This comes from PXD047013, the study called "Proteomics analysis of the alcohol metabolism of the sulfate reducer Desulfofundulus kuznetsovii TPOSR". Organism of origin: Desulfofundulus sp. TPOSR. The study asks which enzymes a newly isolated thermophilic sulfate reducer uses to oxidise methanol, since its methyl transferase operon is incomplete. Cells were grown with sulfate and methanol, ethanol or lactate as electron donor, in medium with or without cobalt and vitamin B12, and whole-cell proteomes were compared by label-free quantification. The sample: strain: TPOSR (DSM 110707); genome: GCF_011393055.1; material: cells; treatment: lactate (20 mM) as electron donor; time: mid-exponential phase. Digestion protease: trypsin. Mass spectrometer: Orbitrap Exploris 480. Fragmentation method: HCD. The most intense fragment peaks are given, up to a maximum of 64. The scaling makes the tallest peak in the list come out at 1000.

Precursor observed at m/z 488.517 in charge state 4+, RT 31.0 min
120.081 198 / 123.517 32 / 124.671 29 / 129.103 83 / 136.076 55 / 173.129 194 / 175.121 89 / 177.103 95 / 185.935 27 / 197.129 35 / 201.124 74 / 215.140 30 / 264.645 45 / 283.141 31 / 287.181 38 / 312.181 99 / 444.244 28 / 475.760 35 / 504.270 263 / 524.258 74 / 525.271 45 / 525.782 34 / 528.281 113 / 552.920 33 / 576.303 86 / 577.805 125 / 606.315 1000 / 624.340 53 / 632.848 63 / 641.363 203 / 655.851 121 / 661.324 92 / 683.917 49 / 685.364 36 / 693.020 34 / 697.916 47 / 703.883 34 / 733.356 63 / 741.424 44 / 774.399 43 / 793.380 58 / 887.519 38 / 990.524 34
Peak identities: y1 +R 175.121; y4^2 +IRE 287.181; y7^2 +TFE 475.760; y8^2 +G 504.270; y9^2 +F 577.805; y10^2 +G 606.315; y11^2 +V 655.851; b5 528.281; b5^2 264.645; b6 +L 641.363; y5-NH3 685.364; y12-NH3^2 703.883; b3-H2O 283.141; b6-NH3 624.340; b6-H2O^2 312.181; Imm-F 120.081
Possible peptides:
* GDKVQLVGFGTFEIRER, 99%
PTMs: none
Calculated monoisotopic mass: 1950.0323 Da
Share of listed intensity explained: 62%
Backbone bonds with an ion: 8 of 16
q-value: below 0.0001
Residues the ladder does not order: G1-Q5, T11-E13, I14-E16